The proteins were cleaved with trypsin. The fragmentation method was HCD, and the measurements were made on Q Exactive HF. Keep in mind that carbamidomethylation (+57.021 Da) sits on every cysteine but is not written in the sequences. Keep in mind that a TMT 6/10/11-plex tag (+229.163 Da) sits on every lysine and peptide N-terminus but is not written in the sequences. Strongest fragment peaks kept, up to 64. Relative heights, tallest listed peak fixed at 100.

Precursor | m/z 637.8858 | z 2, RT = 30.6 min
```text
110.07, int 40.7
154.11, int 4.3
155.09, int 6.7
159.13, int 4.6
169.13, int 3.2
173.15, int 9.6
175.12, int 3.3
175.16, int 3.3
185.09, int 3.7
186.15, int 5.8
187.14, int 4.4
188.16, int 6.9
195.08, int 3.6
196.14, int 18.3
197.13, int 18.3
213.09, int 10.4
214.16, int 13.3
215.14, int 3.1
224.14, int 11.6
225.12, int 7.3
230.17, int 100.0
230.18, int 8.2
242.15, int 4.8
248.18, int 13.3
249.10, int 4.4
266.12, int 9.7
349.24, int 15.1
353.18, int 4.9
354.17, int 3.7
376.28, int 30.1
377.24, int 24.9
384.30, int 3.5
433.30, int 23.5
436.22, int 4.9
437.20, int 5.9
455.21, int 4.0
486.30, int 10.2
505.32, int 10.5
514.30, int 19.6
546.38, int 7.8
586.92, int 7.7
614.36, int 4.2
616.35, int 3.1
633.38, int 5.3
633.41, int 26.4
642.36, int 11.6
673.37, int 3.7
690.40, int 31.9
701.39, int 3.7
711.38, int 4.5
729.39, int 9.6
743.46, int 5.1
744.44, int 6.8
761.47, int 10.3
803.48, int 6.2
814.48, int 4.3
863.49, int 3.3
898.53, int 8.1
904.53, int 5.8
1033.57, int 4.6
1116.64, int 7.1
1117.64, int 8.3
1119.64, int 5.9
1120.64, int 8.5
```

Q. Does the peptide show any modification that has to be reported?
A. No modifications to list.

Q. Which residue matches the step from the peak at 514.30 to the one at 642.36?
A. Here the gap is 128.06, a match for glutamine (Q) with its residue mass of 128.06.

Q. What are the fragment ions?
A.
- 376.28: y1 +K
- 433.30: y2 +G
- 546.38: y3 +I
- 633.41: y4 +S
- 761.47: y5 +Q
- 898.53: y6 +H
- 377.24: b1 +F
- 514.30: b2 +H
- 642.36: b3 +Q
- 729.39: b4 +S
- 743.46: y5-H2O
- 744.44: y5-NH3
- 711.38: b4-H2O
- 349.24: a1
- 486.30: a2
- 614.36: a3
- 701.39: a4
- 110.07: imm H
- 230.17: intact tag

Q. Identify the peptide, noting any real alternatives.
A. FHQSIGK (confident)

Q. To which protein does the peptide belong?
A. Set1/Ash2 histone methyltransferase complex subunit ASH2 (ASH2L, Q9UBL3), residues 468 to 474.